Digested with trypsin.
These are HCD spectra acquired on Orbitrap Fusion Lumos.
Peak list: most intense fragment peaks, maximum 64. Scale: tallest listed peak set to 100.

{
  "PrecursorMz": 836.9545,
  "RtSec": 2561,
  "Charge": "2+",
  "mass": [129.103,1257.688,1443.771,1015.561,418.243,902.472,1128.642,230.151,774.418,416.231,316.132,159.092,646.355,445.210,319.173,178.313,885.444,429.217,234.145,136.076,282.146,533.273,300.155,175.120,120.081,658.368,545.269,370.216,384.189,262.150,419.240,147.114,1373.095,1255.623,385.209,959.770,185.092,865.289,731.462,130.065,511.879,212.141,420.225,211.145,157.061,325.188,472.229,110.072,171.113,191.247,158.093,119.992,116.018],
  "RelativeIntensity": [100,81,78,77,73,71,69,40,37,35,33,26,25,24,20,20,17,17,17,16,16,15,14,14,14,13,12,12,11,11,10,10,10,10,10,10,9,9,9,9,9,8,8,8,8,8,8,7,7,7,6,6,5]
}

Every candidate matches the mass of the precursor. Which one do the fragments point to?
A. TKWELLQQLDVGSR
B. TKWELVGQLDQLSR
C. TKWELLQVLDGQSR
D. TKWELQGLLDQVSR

Choose A, TKWELLQQLDVGSR. For the b and y ions, the match counts are 16 for A, 10 for B, 12 for C and 10 for D.

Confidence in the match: very high
Peaks accounted for: 1257.688 = y11; 1443.771 = y12; 1015.561 = y9; 418.243 = y4; 902.472 = y8; 1128.642 = y10; 230.151 = b2; 774.418 = y7; 416.231 = b3; 316.132 = int. WE; 159.092 = immonium W; 646.355 = y6; 319.173 = y3; 885.444 = y8-17; 429.217 = int. WEL; 533.273 = y5; 175.120 = y1; 658.368 = b5; 545.269 = b4; 262.150 = y2; 385.209 = int. LDVG; 212.141 = b2-18; 158.093 = y1-17